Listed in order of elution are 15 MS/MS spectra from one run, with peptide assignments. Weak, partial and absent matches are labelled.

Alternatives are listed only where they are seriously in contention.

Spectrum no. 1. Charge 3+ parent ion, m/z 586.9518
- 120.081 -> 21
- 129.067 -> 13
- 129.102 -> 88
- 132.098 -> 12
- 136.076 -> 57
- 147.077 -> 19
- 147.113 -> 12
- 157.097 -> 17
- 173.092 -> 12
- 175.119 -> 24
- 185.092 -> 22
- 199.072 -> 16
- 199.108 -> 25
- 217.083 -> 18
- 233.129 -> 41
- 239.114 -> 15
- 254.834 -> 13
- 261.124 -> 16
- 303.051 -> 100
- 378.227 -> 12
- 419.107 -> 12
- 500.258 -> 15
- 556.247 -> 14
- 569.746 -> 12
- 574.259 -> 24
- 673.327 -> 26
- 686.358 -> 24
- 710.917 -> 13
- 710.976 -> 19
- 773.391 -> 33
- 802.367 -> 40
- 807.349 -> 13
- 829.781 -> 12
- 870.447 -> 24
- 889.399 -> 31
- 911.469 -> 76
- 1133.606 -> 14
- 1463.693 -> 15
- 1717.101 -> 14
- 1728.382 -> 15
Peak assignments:
mz,ion
175.119,y1 +R
500.258,y4 +STH
686.358,y6 +VS
773.391,y7 +S
870.447,y8 +P
574.259,b6
673.327,b7 +V
802.367,b8 +E
889.399,b9 +S
556.247,b6-H2O
Peptide call: DRSAGSVESPSVSSTHR 0.99
Modified residues: none
Elemental formula: C69H115N25O29
Backbone bonds with an ion: 8 of 16
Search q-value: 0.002
Source protein: Insulin-like growth factor-binding protein 3 (IGFBP3, P17936)
Location: 143-159
Taxon: Homo sapiens
Specificity: one end was not made by the enzyme

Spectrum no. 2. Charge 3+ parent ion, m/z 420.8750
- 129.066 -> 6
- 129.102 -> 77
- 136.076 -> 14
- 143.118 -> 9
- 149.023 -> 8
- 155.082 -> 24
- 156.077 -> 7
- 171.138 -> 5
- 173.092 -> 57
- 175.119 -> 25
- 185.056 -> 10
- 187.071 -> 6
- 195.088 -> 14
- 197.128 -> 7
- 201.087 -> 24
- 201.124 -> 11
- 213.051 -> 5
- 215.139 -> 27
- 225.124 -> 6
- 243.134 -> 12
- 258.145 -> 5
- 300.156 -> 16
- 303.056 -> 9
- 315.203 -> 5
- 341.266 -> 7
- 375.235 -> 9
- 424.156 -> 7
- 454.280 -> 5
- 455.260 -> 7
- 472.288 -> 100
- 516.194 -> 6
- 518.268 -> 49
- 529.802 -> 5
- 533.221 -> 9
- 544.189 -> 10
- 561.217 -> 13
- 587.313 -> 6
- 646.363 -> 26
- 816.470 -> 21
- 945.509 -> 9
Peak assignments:
mz,ion
175.119,y1 +R
375.235,y3 +SL
472.288,y4 +P
587.313,y5 +D
424.156,b4
561.217,b5 +H
454.280,y4-H2O
455.260,y4-NH3
213.051,b2-NH3
544.189,b5-NH3
533.221,a5
Peptide call: DNHGHIDPSLR 0.99
Modified residues: none
Elemental formula: C52H81N19O18
Backbone bonds with an ion: 6 of 10
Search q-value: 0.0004
Source protein: Retinoic acid receptor responder protein 1 (RARRES1, P49788)
Location: 179-189
Taxon: Homo sapiens
Specificity: one end was not made by the enzyme

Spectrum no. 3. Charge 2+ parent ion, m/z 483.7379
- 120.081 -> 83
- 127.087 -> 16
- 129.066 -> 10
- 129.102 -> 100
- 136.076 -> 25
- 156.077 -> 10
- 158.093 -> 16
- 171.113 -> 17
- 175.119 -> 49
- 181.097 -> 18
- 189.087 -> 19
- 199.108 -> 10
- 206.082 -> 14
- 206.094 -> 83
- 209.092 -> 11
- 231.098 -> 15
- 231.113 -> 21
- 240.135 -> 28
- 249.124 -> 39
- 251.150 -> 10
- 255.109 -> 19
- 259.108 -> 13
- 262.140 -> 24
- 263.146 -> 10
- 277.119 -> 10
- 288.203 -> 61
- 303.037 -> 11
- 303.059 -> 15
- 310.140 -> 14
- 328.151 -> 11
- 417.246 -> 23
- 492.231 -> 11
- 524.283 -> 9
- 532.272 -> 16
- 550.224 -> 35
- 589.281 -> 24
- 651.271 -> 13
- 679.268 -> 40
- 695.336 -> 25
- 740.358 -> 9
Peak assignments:
mz,ion
175.119,y1 +R
288.203,y2 +I
417.246,y3 +E
532.272,y4 +D
695.336,y5 +Y
550.224,b4
679.268,b5 +E
158.093,y1-NH3
255.109,b2-NH3
651.271,a5
136.076,Y immonium
Peptide call: DRYDEIR 0.99
Modified residues: none
Elemental formula: C40H63N13O15
Backbone bonds with an ion: 5 of 6
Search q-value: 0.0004
Source protein: Large ribosomal subunit protein eL8 (RPL7A, P62424)
Location: 228-234
Taxon: Homo sapiens
Specificity: one end was not made by the enzyme

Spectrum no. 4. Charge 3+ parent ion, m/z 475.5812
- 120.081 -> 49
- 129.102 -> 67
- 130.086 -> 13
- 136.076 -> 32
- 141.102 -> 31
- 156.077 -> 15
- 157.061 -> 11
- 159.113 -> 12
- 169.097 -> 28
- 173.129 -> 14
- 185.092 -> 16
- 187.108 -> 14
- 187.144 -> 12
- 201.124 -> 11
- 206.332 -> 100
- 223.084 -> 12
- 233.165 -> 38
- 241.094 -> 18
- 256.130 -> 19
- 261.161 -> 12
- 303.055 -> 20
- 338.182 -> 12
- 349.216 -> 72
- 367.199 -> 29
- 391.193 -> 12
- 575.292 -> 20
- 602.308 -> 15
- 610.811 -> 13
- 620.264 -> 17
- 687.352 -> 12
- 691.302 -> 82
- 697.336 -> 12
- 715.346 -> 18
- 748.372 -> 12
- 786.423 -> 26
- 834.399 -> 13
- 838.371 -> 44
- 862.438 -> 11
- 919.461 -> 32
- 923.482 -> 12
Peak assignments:
mz,ion
862.438,y10
919.461,y11 +G
169.097,b2 +AP
256.130,b3 +S
610.811,b14^2+
187.108,y2-H2O
602.308,b7-H2O
141.102,a2
Peptide call: APSIHGGSGGRGVSVS 0.90
Modified residues: none
Elemental formula: C58H97N21O21
Backbone bonds with an ion: 5 of 15
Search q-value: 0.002
Source protein: Keratin, type I cytoskeletal 19 (KRT19, P08727)
Location: 33-48
Taxon: Homo sapiens
Specificity: one end was not made by the enzyme

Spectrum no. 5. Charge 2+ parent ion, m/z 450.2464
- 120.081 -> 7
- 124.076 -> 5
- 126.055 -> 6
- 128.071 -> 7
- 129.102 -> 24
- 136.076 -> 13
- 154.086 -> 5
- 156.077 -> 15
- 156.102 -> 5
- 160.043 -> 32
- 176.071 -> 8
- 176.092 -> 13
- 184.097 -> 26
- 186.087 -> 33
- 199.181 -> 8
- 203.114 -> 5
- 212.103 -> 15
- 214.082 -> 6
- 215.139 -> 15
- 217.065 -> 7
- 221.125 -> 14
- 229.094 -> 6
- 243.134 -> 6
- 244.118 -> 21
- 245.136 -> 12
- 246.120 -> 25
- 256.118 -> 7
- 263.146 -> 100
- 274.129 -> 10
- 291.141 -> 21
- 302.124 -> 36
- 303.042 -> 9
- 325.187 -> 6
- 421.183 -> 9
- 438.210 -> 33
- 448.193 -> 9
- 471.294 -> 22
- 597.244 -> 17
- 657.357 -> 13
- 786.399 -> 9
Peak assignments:
mz,ion
471.294,y4
657.357,y6 +GE
786.399,y7 +E
243.134,b2 +IE
129.102,y1-H2O
215.139,a2
Peptide call: IEGEPNLK 0.70

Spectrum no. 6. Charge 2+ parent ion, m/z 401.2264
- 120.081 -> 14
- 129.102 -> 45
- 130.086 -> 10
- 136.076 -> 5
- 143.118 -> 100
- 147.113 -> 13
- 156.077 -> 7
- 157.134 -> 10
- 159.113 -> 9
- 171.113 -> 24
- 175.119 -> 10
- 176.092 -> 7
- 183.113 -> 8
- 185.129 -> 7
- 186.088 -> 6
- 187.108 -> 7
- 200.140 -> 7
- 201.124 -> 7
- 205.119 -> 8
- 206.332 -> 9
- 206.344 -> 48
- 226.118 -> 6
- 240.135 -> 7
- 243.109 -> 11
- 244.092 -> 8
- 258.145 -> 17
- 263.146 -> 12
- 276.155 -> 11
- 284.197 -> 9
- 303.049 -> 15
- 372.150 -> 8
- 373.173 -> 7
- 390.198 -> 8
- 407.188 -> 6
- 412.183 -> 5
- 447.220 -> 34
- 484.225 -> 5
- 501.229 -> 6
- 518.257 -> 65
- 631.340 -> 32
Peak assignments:
mz,ion
147.113,y1 +K
276.155,y2 +E
390.198,y3 +N
447.220,y4 +G
518.257,y5 +A
631.340,y6 +L
171.113,b2 +GL
284.197,b3 +L
129.102,y1-H2O
130.086,y1-NH3
258.145,y2-H2O
373.173,y3-NH3
501.229,y5-NH3
143.118,a2
157.134,internal LA-CO
185.129,internal LA
243.109,internal AGN
244.092,internal NE
372.150,internal AGNE
Peptide call: GLLAGNEK 0.99
Modified residues: none
Elemental formula: C34H60N10O12
Backbone bonds with an ion: 6 of 7
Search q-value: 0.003
Source protein: Keratin, type I cytoskeletal 19 (KRT19, P08727)
Location: 74-81
Taxon: Homo sapiens
Specificity: one end was not made by the enzyme

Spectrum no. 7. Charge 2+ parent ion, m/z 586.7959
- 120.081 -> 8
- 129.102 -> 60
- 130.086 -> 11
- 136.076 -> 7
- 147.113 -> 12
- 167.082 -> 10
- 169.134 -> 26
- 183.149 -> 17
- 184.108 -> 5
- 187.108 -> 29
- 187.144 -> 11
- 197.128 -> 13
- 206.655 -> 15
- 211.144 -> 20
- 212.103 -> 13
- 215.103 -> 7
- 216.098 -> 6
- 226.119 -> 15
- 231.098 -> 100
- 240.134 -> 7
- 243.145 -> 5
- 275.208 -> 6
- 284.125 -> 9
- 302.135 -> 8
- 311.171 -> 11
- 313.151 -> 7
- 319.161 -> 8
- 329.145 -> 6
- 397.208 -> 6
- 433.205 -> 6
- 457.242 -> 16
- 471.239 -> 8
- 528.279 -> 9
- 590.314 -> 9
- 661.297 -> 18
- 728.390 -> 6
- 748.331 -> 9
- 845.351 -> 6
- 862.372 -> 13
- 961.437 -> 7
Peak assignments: -
Peptide call: no reliable match

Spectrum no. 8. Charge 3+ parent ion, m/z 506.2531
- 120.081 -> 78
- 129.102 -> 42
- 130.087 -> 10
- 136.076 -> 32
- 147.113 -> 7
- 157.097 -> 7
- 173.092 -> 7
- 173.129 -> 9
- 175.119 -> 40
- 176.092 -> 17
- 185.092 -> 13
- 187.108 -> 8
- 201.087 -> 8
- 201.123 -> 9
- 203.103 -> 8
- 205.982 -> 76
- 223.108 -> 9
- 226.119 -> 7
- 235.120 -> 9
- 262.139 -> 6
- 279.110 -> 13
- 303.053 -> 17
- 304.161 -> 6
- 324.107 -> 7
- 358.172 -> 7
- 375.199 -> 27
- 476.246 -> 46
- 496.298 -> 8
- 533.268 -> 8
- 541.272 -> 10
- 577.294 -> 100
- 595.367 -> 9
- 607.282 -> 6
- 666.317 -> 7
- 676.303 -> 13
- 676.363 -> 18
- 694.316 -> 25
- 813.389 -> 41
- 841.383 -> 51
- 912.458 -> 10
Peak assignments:
mz,ion
175.119,y1 +R
304.161,y2 +E
375.199,y3 +A
476.246,y4 +T
577.294,y5 +T
676.363,y6 +V
607.282,b5
694.316,b6 +S
841.383,b7 +F
358.172,y3-NH3
676.303,b6-H2O
203.103,a2
666.317,a6
813.389,a7
173.092,internal TA
173.129,internal VT-CO
201.087,internal AE
201.123,internal VT
120.081,F immonium
136.076,Y immonium
Peptide call: TERGYSFVTTAER 0.99
Modified residues: none
Elemental formula: C65H101N19O23
Backbone bonds with an ion: 8 of 12
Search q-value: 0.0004
Specificity: one end was not made by the enzyme

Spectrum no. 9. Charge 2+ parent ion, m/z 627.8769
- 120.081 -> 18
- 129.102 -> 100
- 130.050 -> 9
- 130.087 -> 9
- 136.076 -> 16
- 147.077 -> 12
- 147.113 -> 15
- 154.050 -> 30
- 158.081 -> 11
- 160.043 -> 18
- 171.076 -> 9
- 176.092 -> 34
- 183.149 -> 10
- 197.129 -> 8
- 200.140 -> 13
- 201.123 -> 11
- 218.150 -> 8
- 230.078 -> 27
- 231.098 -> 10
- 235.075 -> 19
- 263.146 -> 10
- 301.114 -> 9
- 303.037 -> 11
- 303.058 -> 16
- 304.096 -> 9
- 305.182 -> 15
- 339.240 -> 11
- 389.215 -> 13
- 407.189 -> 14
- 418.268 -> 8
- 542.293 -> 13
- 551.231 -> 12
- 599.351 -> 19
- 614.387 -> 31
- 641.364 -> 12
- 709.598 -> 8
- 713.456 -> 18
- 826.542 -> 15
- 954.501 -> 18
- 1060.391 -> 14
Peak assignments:
mz,ion
147.113,y1 +K
218.150,y2 +A
305.182,y3 +S
418.268,y4 +L
614.387,y6 +PV
713.456,y7 +V
826.542,y8 +L
230.078,b2 +DN
301.114,b3 +A
542.293,b5 +KL
641.364,b6 +V
129.102,y1-H2O
130.087,y1-NH3
200.140,y2-H2O
201.123,y2-NH3
Peptide call: DNAKLVPVLSAK 0.99
Modified residues: none
Elemental formula: C56H99N15O17
Backbone bonds with an ion: 9 of 11
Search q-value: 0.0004
Source protein: Transaldolase (TALDO1, P37837)
Location: 266-277
Taxon: Homo sapiens
Specificity: one end was not made by the enzyme

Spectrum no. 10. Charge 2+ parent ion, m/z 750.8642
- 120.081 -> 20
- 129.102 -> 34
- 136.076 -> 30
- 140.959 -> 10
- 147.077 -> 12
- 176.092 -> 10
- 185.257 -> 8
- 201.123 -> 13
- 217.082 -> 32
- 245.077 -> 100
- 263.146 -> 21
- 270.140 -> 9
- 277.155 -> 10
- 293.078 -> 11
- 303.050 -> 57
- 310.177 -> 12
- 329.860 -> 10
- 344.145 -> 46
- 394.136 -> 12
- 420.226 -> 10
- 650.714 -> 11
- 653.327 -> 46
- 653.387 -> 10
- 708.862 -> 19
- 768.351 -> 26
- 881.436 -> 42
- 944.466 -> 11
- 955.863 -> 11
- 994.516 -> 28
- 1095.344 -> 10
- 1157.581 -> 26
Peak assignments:
mz,ion
310.177,y2 +YK
653.327,y6
768.351,y7 +D
881.436,y8 +I
994.516,y9 +L
1157.581,y10 +Y
245.077,b2 +DE
344.145,b3 +V
129.102,y1-H2O
420.226,y3-H2O
217.082,a2
277.155,internal YL
136.076,Y immonium
Peptide call: DEVYLIDSGAQYK 0.99
Modified residues: none
Elemental formula: C67H101N15O24
Backbone bonds with an ion: 7 of 12
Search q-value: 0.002
Source protein: Xaa-Pro aminopeptidase 1 (XPNPEP1, Q9NQW7)
Location: 409-421
Taxon: Homo sapiens
Specificity: one end was not made by the enzyme

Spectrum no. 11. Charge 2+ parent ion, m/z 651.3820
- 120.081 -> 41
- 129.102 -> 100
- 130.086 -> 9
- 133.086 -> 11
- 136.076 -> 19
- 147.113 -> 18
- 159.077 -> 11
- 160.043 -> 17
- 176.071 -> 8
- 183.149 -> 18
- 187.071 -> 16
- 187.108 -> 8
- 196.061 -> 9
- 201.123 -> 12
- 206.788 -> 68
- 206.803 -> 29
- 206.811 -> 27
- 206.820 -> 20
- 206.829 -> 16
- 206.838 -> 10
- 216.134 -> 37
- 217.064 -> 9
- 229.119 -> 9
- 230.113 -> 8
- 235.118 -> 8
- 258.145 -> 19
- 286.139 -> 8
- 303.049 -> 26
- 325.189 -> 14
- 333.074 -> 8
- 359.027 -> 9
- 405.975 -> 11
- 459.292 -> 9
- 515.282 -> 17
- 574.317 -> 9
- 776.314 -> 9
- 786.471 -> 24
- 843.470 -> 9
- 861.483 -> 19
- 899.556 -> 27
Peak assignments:
mz,ion
147.113,y1 +K
459.292,y4 +ALQ
574.317,y5 +D
786.471,y7 +LV
899.556,y8 +I
187.071,b2 +DA
515.282,b5 +SKI
129.102,y1-H2O
130.086,y1-NH3
258.145,y2-NH3
159.077,a2
286.139,internal VDA
Peptide call: DASKILVDALQK at M+1 0.99
Modified residues: none
Elemental formula: C57H101N15O19
Backbone bonds with an ion: 6 of 11
Source protein: Renin receptor (ATP6AP2, O75787)
Location: 235-246
Taxon: Homo sapiens

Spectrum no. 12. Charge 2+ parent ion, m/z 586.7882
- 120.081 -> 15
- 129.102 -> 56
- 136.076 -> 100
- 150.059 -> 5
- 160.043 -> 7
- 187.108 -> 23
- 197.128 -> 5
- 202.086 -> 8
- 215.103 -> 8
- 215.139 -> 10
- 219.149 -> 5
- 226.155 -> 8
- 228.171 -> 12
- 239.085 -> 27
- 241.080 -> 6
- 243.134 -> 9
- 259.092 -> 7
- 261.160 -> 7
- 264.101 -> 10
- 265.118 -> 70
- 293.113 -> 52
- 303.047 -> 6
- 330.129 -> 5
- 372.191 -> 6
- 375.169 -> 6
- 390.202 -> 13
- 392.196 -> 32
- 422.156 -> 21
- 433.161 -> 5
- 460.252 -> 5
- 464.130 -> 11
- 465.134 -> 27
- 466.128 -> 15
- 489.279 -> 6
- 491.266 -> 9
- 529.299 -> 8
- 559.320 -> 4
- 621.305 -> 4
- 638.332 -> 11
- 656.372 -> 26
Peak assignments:
mz,ion
150.059,y1 +M
264.101,y2 +N
392.196,y3 +K
491.266,y4 +V
638.332,y5 +F
293.113,b2 +YE
422.156,b3 +E
375.169,y3-NH3
621.305,y5-NH3
265.118,a2
215.139,internal EI-CO
228.171,internal VK
243.134,internal EI
259.092,internal EE
261.160,internal IF
372.191,internal EIF-H2O
390.202,internal EIF
489.279,internal FVKN
120.081,F immonium
136.076,Y immonium
Peptide call: YEEIFVKNM 0.99
Modified residues: none
Elemental formula: C54H81N11O16S
Backbone bonds with an ion: 7 of 8
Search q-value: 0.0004
Source protein: Tissue factor pathway inhibitor (TFPI, P10646)
Location: 296-304
Taxon: Homo sapiens
Specificity: one end was not made by the enzyme

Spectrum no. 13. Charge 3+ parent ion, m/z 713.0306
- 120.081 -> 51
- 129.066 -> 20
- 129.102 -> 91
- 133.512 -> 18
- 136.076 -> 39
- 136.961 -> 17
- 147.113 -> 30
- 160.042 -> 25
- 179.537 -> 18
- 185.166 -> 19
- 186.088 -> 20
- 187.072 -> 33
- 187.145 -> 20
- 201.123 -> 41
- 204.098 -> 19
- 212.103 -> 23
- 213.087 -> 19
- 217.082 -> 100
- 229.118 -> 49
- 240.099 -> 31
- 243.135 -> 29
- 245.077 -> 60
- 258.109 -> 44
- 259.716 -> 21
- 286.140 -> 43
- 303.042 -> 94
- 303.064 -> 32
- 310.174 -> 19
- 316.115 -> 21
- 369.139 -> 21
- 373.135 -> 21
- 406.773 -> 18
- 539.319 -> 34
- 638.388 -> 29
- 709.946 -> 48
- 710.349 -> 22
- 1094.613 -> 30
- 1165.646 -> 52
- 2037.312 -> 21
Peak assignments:
mz,ion
147.113,y1 +K
310.174,y2 +Y
539.319,y4 +TK
638.388,y5 +V
1094.613,y9
1165.646,y10 +A
245.077,b2 +DE
373.135,b3 +Q
129.102,y1-H2O
217.082,a2
316.115,internal AED
136.076,Y immonium
Peptide call: DEQQEQTIAEDLVVTKYK 0.90
Modified residues: none
Elemental formula: C92H149N23O35
Backbone bonds with an ion: 8 of 17
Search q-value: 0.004
Source protein: Proliferation-associated protein 2G4 (PA2G4, Q9UQ80)
Location: 5-22
Taxon: Homo sapiens
Specificity: one end was not made by the enzyme

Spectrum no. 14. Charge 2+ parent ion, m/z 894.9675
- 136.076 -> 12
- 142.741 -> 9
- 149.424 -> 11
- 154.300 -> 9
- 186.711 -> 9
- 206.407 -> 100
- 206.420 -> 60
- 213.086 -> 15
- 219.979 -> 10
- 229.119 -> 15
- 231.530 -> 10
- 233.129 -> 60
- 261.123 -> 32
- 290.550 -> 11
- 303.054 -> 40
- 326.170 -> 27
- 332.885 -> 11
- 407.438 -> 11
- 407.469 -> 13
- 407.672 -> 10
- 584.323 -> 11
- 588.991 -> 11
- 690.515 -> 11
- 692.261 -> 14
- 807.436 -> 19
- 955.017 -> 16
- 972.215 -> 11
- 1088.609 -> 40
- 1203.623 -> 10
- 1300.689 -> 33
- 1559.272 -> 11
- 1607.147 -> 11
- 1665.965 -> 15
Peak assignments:
mz,ion
807.436,y7
1088.609,y10 +PAI
1300.689,y12 +PD
229.119,b2 +DL
326.170,b3 +P
136.076,Y immonium
Peptide call: DLPYPDPAIAQFSVQK 0.90
Modified residues: none
Elemental formula: C83H125N19O25
Backbone bonds with an ion: 5 of 15
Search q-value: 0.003
Source protein: Heat shock 70 kDa protein 4 (HSPA4, P34932)
Location: 451-466
Taxon: Homo sapiens
Specificity: one end was not made by the enzyme

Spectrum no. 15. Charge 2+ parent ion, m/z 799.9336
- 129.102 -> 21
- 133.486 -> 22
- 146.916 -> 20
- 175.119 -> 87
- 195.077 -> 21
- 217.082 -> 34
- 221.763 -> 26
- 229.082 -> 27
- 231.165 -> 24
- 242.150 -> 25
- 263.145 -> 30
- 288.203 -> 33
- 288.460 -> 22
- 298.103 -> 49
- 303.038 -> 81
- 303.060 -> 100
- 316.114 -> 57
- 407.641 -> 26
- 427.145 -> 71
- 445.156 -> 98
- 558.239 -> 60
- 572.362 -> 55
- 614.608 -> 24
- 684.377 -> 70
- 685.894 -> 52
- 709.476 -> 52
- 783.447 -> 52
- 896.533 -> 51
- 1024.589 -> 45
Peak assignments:
mz,ion
175.119,y1 +R
288.203,y2 +I
572.362,y4 +QR
685.894,y11^2+
229.082,b2 +(+42.01)-AD
316.114,b3 +S
445.156,b4 +E
558.239,b5 +L
684.377,y5-NH3
783.447,y6-NH3
896.533,y7-NH3
1024.589,y8-NH3
298.103,b3-H2O
427.145,b4-H2O
217.082,internal SE
242.150,internal LQ
Peptide call: (+42.01)-ADSELQLVEQRIR 0.90
Modified residues: acetylation on the N-terminus
Elemental formula: C67H115N21O24
Backbone bonds with an ion: 7 of 12
Source protein: Adenine phosphoribosyltransferase (APRT, P07741)
Location: 2-14
Taxon: Homo sapiens

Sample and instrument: In terms of species, the sample is from Homo sapiens. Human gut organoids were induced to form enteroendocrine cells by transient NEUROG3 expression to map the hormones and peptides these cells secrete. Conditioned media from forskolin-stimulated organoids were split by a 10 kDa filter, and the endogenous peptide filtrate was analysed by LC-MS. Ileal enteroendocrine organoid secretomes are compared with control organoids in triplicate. The sample: material: organoid conditioned medium; treatment: forskolin; dose: 10 µM; time: 24 h secretion after 5 days differentiation; extract: 10 kDa filtrate, endogenous peptides. The protease here was trypsin. Fragment spectra were generated by HCD and measured on Q Exactive HF.